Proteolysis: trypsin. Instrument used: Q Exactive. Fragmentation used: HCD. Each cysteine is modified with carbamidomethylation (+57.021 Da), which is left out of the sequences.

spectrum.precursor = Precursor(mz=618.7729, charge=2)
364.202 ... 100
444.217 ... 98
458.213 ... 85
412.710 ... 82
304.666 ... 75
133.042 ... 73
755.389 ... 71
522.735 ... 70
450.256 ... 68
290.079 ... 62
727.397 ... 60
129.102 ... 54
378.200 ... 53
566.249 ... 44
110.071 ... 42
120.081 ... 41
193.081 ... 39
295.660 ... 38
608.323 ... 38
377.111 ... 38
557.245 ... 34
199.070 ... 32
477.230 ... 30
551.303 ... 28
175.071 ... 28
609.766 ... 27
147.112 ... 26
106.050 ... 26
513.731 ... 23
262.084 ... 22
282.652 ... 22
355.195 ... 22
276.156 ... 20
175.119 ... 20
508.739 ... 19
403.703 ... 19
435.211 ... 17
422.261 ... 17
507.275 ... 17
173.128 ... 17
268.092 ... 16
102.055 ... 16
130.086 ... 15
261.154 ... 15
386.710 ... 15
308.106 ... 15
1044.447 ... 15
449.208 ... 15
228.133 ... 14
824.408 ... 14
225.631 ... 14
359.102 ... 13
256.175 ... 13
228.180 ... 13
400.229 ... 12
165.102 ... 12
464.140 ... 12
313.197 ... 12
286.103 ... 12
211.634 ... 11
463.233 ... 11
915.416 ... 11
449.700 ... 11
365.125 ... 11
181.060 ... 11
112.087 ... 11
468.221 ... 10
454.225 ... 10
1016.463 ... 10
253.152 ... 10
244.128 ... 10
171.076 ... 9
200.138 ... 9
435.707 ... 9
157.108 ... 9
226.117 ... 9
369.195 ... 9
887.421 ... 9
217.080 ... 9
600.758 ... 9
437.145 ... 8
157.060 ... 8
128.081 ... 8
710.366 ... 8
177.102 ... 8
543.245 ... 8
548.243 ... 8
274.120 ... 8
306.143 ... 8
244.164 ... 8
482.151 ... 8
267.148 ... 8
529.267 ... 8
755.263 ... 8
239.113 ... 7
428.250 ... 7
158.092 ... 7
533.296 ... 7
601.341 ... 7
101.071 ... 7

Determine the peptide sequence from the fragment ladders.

The precursor appears at m/z 618.7729 with charge 2+; its neutral mass is 1235.531 Da.

y series, read from the C-terminus, starting from water plus a proton (19.018):
y1 106.050: +87.032 = S
y2 193.081: +87.031 = S
y4 482.151: +289.070 = a gap consistent with C(+57.02) + E
Spacing between the final y ion and MH+: 754.39 = residues left unassigned

b series, N-terminal residue first, counted from a proton (1.007):
b2 256.175: +255.168 = a gap consistent with R + V
b3 313.197: +57.022 = G
b4 450.256: +137.059 = H
b5 551.303: +101.047 = T
b6 608.323: +57.020 = G
b7 755.389: +147.066 = F
b8 915.416: +160.027 = C(+57.02)
b9 1044.447: +129.031 = E
From the last b ion up to MH+ less water: 174.08 = maybe S + S

So far the sequence reads [255.168]GHTGFCESS, with masses in place of the unread parts.

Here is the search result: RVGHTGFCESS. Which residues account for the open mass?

- RV: calculated 255.170, observed 255.168
The peptide's calculated mass is 1235.535 Da.

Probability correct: 0.99
Annotated peaks:
106.050: y1 +S
193.081: y2 +S
482.151: y4 +CE
256.175: b2 +RV
313.197: b3 +G
450.256: b4 +H
551.303: b5 +T
276.156: b5^2
608.323: b6 +G
304.666: b6^2
755.389: b7 +F
378.200: b7^2
915.416: b8 +C
458.213: b8^2
1044.447: b9 +E
522.735: b9^2
566.249: b10^2 +S
175.071: y2-H2O
464.140: y4-H2O
533.296: b5-H2O
267.148: b5-H2O^2
295.660: b6-H2O^2
369.195: b7-H2O^2
449.208: b8-H2O^2
449.700: b8-NH3^2
513.731: b9-H2O^2
557.245: b10-H2O^2
228.180: a2
422.261: a4
727.397: a7
887.421: a8
1016.463: a9
609.766: precursor-H2O^2
199.070: ES-H2O internal
217.080: ES internal
239.113: HT internal
262.084: CE-CO internal
290.079: CE internal
306.143: TGF internal
308.106: FC internal
359.102: CES-H2O internal
365.125: GFC internal
377.111: CES internal
437.145: FCE internal
102.055: E immonium
110.071: H immonium
112.087: R-NH3 immonium
120.081: F immonium
133.042: C(cam) immonium